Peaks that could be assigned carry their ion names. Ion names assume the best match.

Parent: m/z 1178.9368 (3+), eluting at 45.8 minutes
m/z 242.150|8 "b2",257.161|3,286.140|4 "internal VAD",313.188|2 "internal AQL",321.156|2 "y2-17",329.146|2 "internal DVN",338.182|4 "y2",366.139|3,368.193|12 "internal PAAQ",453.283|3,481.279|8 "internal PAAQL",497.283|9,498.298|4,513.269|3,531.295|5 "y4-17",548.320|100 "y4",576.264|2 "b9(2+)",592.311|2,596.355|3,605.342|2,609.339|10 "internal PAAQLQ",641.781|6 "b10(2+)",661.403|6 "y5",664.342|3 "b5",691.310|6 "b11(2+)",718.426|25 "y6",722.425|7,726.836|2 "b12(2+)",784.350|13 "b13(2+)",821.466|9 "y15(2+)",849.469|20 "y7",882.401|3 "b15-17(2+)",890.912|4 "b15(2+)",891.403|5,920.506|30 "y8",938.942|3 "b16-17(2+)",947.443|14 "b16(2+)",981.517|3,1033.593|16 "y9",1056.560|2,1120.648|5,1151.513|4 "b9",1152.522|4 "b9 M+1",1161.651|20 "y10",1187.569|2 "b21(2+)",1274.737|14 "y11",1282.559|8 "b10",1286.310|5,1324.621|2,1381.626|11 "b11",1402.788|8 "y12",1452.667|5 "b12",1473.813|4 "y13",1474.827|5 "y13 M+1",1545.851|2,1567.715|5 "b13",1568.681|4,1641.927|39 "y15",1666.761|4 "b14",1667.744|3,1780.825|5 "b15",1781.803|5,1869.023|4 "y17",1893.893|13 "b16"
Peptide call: LQVEH(+57.02)PC(+57.02)TEMVADVNLPAAQLQIAMGIPLYR [0.50]; alternatively LQVE(+57.02)HPC(+57.02)TEMVADVNLPAAQLQIAMGIPLYR [0.25]
Localization is not certain.
Measured neutral mass: 3533.789 Da

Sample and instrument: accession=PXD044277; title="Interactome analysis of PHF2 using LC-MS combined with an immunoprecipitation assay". organism=Homo sapiens. Sample details: strain: HepG2; material: cells; genotype: overexpression of Flag/SBP-tagged PHF2; extract: streptavidin affinity pull-down; treatment: bait: Flag/SBP-PHF2. Digestion of the proteins employed trypsin. Acquisition details: instrument Q Exactive, fragmentation HCD.